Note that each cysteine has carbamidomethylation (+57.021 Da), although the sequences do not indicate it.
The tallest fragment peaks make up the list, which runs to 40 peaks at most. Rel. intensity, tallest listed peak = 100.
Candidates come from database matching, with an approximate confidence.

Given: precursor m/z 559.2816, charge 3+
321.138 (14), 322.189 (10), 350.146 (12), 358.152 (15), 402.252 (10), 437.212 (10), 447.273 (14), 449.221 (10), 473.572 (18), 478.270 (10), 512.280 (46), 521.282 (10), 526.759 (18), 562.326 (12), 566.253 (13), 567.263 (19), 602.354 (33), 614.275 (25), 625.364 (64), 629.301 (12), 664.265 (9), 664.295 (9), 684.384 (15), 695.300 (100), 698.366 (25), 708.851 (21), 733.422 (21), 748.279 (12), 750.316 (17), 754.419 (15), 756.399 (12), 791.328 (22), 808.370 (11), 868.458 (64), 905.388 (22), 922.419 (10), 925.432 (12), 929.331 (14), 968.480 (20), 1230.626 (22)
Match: (+26)-KAGTQIENIEEDFR
Match probability: 55%
Precursor neutral mass: 1674.823 Da
Assigned peaks: 322.189 y2 | 437.212 y3 | 512.280 b5 | 566.253 y4 | 625.364 b6 | 695.300 y5 | 754.419 b7 | 808.370 y6 | 868.458 b8 | 905.388 y7-17 | 922.419 y7

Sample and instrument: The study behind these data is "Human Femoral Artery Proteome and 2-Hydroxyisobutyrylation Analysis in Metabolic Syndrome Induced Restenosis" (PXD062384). Derived from Homo sapiens. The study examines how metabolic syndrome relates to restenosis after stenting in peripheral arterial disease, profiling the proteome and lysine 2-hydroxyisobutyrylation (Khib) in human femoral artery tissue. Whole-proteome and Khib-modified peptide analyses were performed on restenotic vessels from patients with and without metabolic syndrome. Tissue ground in liquid nitrogen, lysed in Triton X-100 buffer with protease inhibitors, acetone precipitated, trypsin digested, reduced and alkylated, desalted on Strata X SPE; Khib peptide enrichment for the modification analysis; timsTOF Pro LC-MS/MS. Digest: trypsin. Instrument of acquisition: timsTOF Pro. Fragment m/z values are singly charged equivalents where a charge could be assigned, and as recorded otherwise.